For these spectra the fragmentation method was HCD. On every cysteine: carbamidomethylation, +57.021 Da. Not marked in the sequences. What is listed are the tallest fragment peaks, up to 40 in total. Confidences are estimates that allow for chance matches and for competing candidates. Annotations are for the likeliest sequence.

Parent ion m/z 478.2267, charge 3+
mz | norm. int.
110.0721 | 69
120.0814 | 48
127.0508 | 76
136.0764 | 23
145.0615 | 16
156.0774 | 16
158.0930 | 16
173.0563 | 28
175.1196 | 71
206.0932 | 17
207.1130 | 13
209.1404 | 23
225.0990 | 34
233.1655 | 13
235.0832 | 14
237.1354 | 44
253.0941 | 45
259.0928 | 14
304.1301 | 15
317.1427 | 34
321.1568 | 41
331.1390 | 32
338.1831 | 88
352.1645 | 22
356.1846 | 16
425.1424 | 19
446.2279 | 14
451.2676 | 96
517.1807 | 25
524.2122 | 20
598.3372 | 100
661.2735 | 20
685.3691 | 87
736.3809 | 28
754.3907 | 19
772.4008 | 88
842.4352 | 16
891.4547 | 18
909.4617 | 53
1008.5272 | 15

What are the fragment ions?
y1 at 175.1196, y2 at 338.1831, y3 at 451.2676, y4 at 598.3372, y5 at 685.3691, y6 at 772.4008, y7 at 909.4617, y8 at 1008.5272, b2 at 173.0563, b4 at 425.1424, b5 at 524.2122, b6 at 661.2735, b6^2+ at 331.1390, y1-NH3 at 158.0930, y2-NH3 at 321.1568, y6-H2O at 754.3907, y7-H2O at 891.4547, y7-H2O^2+ at 446.2279, a2 at 145.0615, int HV-CO at 209.1404, int HS at 225.0990, int HV at 237.1354, int N[+0.9840]H at 253.0941, int N[+0.9840]HV at 352.1645, immonium H at 110.0721, immonium F at 120.0814, immonium Y at 136.0764

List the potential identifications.
1. GDN[+0.9840]HVHSSFIYR, 99%

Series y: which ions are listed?
y1, y2, y3, y4, y5, y6, y7 and y8.

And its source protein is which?
Bone morphogenetic protein 5 (BMP5, P22003), residues 30 to 41.